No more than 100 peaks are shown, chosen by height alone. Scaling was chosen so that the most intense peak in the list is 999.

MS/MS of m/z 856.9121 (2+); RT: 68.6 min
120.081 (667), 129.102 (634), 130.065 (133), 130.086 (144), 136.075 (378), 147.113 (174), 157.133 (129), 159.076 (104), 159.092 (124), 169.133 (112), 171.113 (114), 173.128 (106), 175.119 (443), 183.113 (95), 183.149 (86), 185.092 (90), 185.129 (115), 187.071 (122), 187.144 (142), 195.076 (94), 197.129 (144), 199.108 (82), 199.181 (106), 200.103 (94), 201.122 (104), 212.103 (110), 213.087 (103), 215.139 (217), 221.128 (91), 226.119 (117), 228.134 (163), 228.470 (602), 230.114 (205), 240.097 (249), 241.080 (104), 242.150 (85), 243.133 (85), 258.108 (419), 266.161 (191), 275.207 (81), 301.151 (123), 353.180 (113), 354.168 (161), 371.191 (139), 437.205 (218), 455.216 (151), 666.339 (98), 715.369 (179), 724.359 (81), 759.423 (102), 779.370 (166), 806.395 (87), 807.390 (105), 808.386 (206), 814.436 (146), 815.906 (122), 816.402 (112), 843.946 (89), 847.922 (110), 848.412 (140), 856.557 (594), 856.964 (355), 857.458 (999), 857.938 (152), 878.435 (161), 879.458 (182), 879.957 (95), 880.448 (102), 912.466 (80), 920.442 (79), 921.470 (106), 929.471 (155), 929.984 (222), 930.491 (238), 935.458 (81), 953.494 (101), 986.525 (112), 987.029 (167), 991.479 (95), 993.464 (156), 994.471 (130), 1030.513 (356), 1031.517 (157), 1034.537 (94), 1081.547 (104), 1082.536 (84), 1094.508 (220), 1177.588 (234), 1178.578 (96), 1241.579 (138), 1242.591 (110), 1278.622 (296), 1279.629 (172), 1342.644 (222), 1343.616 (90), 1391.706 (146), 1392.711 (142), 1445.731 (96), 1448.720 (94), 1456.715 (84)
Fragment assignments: 120.081 = Imm-F | 175.119 = y1 | 230.114 = a2 | 240.097 = b2-18 | 241.080 = b2-17 | 258.108 = b2 | 353.180 = b3-18 | 354.168 = b3-17 | 371.191 = b3 | 455.216 = b4-17 | 715.369 = y6-64 | 779.370 = y6 | 814.436 = y7-64 | 878.435 = y7 | 929.471 = y8-64 | 993.464 = y8 | 994.471 = y8 M+1 | 1030.513 = y9-64 | 1031.517 = y9-64 M+1 | 1094.508 = y9 | 1177.588 = y10-64 | 1241.579 = y10 | 1242.591 = y10 M+1 | 1278.622 = y11-64 | 1279.629 = y11-64 M+1 | 1342.644 = y11 | 1391.706 = y12-64 | 1392.711 = y12-64 M+1
Peptide: QEITFTDVSEQLM(ox)R - 99%
Precursor error: +0.6 ppm
Matched intensity: 34%
Bond coverage: 8 of 13
From protein: Zinc finger protein 148 (ZNF148, Q9UQR1)
Location: 116-129
Neutral mass: 1711.810 Da
Order not shown by the fragments: Q1-E2, S9-M13

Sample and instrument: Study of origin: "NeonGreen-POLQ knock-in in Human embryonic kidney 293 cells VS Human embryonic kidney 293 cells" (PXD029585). Species of origin: Homo sapiens. Recorded for this sample: strain: HEK-293T; material: nuclear extract; extract: mNeonGreen-Trap immunoprecipitation. Digestion enzyme: trypsin. Mass spectrometer: Orbitrap Exploris 480. Fragmentation method: HCD.